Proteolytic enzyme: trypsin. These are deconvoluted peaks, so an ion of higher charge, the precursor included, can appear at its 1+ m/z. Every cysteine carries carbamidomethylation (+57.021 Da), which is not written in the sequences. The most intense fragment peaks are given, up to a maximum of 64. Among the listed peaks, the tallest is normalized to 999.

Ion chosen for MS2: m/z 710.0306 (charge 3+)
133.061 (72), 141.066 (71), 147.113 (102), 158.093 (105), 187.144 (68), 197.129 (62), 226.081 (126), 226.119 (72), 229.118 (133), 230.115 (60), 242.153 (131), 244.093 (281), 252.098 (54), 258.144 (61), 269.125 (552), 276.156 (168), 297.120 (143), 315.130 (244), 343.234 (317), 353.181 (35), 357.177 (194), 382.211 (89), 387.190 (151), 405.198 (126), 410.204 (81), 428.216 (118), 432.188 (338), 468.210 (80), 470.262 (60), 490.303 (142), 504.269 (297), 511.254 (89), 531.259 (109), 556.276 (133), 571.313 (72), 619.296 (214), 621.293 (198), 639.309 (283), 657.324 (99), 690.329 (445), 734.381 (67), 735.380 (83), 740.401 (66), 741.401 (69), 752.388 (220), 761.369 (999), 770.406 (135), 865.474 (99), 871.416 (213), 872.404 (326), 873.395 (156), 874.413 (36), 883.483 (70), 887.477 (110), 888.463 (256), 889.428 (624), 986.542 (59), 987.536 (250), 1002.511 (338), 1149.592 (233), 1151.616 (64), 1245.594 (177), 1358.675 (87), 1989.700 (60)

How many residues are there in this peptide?
It contains 19 residues.

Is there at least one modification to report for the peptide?
Negative.

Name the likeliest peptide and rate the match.
ENALQTILDQLQAADVEEK
Confidence in the match: secure
Other contenders: nothing close

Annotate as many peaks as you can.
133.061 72 ?
141.066 71 ?
147.113 102 y1
158.093 105 ?
187.144 68 ?
197.129 62 ?
226.081 126 b2-H2O
226.119 72 ?
229.118 133 internal LD
230.115 60 internal QT
242.153 131 internal LQ
244.093 281 b2
252.098 54 ?
258.144 61 y2-H2O
269.125 552 ?
276.156 168 y2
297.120 143 b3-H2O
315.130 244 b3
343.234 317 ?
353.181 35 ?
357.177 194 internal LDQ
382.211 89 ?
387.190 151 y3-H2O
405.198 126 y3
410.204 81 b4-H2O
428.216 118 b4
432.188 338 ?
468.210 80 ?
470.262 60 internal ILDQ
490.303 142 ?
504.269 297 y4
511.254 89 ?
531.259 109 ?
556.276 133 b5
571.313 72 ?
619.296 214 y5
621.293 198 ?
639.309 283 b6-H2O
657.324 99 b6
690.329 445 y6
734.381 67 ?
735.380 83 ?
740.401 66 ?
741.401 69 ?
752.388 220 b7-H2O
761.369 999 y7
770.406 135 b7
865.474 99 b8-H2O
871.416 213 y8-H2O
872.404 326 y8-NH3
873.395 156 ?
874.413 36 ?
883.483 70 b8
887.477 110 ?
888.463 256 ?
889.428 624 y8
986.542 59 ?
987.536 250 ?
1002.511 338 y9
1149.592 233 ?
1151.616 64 ?
1245.594 177 y11
1358.675 87 y12
1989.700 60 ?

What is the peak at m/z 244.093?
The annotation at m/z 244.093 is b2, which stands for the first 2 residues (EN), charge 1+.

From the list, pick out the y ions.
y1, y2, y3, y4, y5, y6, y7, y8, y9, y11 and y12.

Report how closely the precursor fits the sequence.
The m/z calculates to 710.0305, so the error is +0.2 ppm.

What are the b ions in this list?
b2, b3, b4, b5, b6, b7 and b8.